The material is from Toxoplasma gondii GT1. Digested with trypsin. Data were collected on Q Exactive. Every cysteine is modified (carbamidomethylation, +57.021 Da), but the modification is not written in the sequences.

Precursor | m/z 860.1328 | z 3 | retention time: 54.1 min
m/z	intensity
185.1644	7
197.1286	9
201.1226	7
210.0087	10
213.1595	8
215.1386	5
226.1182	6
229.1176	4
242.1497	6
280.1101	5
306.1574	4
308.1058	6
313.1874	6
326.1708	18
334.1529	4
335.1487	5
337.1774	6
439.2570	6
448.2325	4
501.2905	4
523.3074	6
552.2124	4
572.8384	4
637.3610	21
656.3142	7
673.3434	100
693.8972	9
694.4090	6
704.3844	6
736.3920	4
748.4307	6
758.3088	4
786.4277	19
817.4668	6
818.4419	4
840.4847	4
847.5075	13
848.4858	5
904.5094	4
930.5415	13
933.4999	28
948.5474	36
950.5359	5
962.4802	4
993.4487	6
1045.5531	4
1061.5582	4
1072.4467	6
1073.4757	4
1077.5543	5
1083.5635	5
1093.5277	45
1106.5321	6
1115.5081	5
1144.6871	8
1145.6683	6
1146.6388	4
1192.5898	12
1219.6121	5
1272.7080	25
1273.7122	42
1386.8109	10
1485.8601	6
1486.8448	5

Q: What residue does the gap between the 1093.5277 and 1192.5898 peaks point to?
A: A difference of 99.0621 is observed; it matches valine (V), residue mass 99.0684.

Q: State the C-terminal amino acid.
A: R = arginine.

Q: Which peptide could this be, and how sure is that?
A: LVVIAHDVTPVELVCFIPQLCR, probability 0.99

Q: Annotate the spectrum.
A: 185.1644 is a2, 197.1286 is internal-PV, 201.1226 is internal-VT, 213.1595 is b2, 226.1182 is internal-PQ, 229.1176 is internal-VE, 242.1497 is internal-QL, 280.1101 is internal-CF-CO, 308.1058 is internal-CF, 326.1708 is internal-PVE, 335.1487 is y2, 337.1774 is y5^2, 439.2570 is internal-PVEL, 448.2325 is y3, 523.3074 is b10^2, 572.8384 is b11^2, 637.3610 is b12^2, 656.3142 is y5-NH3, 673.3434 is y5, 693.8972 is b13^2, 748.4307 is b7, 786.4277 is y6, 847.5075 is b8, 930.5415 is b9-H2O, 933.4999 is y7, 948.5474 is b9, 1077.5543 is y18^2, 1093.5277 is y8, 1144.6871 is b11, 1192.5898 is y9, 1273.7122 is b12, 1386.8109 is b13, 1485.8601 is b14

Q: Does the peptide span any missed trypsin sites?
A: Missed sites: 0.

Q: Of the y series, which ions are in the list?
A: y2, y3, y5, y6, y7, y8, y9 and y18.

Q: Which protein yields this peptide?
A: 60S ribosomal protein L7a (TGGT1_261570, A0A125YW74), residues 161 to 182.